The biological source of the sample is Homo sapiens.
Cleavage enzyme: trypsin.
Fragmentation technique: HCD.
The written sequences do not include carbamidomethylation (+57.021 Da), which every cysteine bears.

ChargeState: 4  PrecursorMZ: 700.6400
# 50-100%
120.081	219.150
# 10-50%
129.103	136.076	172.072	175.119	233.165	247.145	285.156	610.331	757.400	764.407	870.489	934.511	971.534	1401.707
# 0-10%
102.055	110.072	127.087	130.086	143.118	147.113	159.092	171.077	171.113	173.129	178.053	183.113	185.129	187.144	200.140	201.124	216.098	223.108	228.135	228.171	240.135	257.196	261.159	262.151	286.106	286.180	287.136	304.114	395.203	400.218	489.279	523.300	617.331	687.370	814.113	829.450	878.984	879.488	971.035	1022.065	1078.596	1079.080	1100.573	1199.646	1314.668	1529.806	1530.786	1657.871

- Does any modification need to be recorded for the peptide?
  No.

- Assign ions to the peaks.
  y1 +R (175.119); y3 +YG (395.203); y4 +K (523.300); y4^2+ (262.151); y5 +S (610.331); y6 +F (757.400); y7 +I (870.489); y8 +T (971.534); y9 +E (1100.573); y10 +V (1199.646); y11 +D (1314.668); y12 +S (1401.707); y13 +K (1529.806); y14^2+ +K (829.450); y15^2+ +V (878.984); y17^2+ +AL (971.035); y19^2+ +NT (1078.596); y22^3+ +GNL (814.113); b2 +VF (247.145); a2 (219.150); IG-28 internal (143.118); IG internal (171.113); GN internal (172.072); AL internal (185.129); NL-28 internal (200.140); NT internal (216.098); NL internal (228.135); VK internal (228.171); FI-28 internal (233.165); KK internal (257.196); FI internal (261.159); IGN internal (285.156); NTA internal (287.136); LNTA internal (400.218); Imm-E (102.055); Imm-F (120.081); Imm-Y (136.076); y15^2+ isotope (879.488)

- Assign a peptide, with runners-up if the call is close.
  VFIGNLNTALVKKSDVETIFSKYGR
Match probability: 99%
Lower-ranked matches: nothing close

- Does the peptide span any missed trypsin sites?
  The count is 3, after K12, K13 and K22.

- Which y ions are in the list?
  y1, y3, y4, y5, y6, y7, y8, y9, y10, y11, y12, y13, y14, y15, y17, y19 and y22.

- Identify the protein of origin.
  RNA-binding protein Raly (RALY, Q9UKM9), residues 23 to 47.